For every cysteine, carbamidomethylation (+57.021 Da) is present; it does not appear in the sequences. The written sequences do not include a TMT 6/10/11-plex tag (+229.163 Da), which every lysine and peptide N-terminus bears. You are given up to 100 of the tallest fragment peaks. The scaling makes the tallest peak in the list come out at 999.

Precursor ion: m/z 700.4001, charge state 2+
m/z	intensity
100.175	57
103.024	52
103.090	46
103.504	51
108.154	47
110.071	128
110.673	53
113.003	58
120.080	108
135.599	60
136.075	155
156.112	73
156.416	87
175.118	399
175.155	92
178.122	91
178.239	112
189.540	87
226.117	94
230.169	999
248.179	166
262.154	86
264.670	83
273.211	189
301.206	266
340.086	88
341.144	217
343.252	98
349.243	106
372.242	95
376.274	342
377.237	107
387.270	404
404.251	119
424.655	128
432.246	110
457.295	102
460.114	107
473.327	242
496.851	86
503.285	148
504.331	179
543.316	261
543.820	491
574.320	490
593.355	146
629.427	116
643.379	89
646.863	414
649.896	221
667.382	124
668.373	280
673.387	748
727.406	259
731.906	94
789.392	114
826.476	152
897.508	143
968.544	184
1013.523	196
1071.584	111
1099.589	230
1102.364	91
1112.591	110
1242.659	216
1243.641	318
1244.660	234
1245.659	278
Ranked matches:
1. AMAAVPQDVIR (99%)
Calculated monoisotopic mass: 1398.7856 Da | Precursor mass error: +0.0 ppm | Share of listed intensity explained: 43% | Bonds covered: 8 of 10 | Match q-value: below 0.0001 | Protein's organism: Felis catus | Measured neutral mass: 1398.786 Da | Stretches of unproven order: P6-D8
Explained peaks:
y1: 175.118
cleaved tag: 230.169
a1: 273.211
b1: 301.206
internal PQD: 341.144
y3: 387.270
a2: 404.251
b2: 432.246
b3: 503.285
b4: 574.320
b5: 673.387
y6: 727.406
y7: 826.476
y8: 897.508
y9: 968.544
b8: 1013.523
y10: 1099.589
b9: 1112.591

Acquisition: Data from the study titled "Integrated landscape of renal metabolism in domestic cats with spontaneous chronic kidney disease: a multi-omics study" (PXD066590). Sampled organism(s): Felis catus. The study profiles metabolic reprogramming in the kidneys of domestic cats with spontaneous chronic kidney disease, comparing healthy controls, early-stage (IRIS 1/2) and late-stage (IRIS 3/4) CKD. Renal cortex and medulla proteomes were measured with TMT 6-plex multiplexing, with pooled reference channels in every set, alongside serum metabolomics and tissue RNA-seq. Sample details: material: kidney cortex. The protein sample was treated with trypsin for digestion. These spectra were measured on Orbitrap Fusion Lumos.